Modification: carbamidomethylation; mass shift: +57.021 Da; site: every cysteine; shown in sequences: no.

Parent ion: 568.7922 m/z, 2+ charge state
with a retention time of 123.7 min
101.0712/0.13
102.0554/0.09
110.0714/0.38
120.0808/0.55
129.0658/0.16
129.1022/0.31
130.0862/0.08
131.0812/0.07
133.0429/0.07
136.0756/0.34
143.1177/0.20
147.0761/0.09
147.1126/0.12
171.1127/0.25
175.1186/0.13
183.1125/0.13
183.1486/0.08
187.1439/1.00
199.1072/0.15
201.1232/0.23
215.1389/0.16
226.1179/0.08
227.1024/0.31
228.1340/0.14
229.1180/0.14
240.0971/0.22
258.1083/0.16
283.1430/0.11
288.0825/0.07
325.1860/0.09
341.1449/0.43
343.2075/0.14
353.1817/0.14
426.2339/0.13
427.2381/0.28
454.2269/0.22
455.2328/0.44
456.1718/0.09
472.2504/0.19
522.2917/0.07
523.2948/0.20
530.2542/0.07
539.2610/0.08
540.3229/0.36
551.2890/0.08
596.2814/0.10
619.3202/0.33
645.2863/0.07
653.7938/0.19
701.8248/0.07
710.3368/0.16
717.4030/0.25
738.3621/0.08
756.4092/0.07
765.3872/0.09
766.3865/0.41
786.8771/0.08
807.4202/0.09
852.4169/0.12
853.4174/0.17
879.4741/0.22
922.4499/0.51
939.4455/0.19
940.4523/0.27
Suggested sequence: EQLFFEAPR
P(correct): 99%
Mods: none
Theoretical neutral mass: 1135.5662 Da
Error: +3.2 ppm
Cleavages seen: 6 of 8
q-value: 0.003
Residues whose order the peaks leave open: E1-Q2, A7-P8
Explained peaks:
- 175.1186: y1
- 343.2075: y3
- 472.2504: y4
- 619.3202: y5
- 766.3865: y6
- 879.4741: y7
- 258.1083: b2
- 240.0971: b2-H2O
- 353.1817: b3-H2O
- 102.0554: a1
- 101.0712: immonium Q
- 120.0808: immonium F

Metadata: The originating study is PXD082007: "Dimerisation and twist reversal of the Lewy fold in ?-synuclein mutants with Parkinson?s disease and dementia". The sample was prepared from Homo sapiens. Experimental condition: material: brain; extract: sarkosyl-insoluble fraction; clinical group: Parkinson's disease; method: label-free LC-MS/MS, Q Exactive Plus. The digesting enzyme was trypsin. Method used for fragmentation: HCD.